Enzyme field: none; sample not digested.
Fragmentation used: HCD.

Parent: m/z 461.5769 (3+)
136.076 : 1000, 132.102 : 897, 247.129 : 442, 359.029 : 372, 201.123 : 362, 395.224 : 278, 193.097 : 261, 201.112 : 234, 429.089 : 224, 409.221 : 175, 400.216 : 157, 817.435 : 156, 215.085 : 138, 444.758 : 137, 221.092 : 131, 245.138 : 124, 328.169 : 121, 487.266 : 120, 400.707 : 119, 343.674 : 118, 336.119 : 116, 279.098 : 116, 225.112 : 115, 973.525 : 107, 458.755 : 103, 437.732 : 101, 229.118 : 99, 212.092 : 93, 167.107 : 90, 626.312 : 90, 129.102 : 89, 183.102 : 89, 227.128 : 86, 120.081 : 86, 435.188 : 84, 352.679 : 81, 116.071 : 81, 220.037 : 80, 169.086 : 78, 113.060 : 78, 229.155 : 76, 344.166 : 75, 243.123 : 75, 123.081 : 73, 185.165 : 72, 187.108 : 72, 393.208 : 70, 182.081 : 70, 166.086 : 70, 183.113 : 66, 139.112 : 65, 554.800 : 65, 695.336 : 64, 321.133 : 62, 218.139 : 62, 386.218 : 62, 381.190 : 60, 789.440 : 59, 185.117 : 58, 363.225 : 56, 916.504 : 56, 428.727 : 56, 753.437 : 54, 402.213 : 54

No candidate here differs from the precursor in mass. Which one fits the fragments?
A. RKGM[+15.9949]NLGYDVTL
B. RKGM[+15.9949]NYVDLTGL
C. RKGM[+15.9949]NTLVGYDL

C - RKGM[+15.9949]NTLVGYDL.

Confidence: 99%
Marked peaks: 132.10 -> y1 | 136.08 -> imm Y | 193.10 -> int GY-CO | 221.09 -> int GY | 229.12 -> y2-H2O | 247.13 -> y2 | 279.10 -> int YD | 336.12 -> int GYD | 343.67 -> b6-H2O 2+ | 344.17 -> b6-NH3 2+ | 352.68 -> b6 2+ | 400.22 -> b7-H2O 2+ | 400.71 -> b7-NH3 2+ | 409.22 -> b7 2+ | 435.19 -> int VGYD | 458.76 -> b8 2+ | 487.27 -> b9 2+ | 626.31 -> b11 2+ | 753.44 -> b7-CH4SO | 789.44 -> a7 | 817.44 -> b7 | 916.50 -> b8 | 973.53 -> b9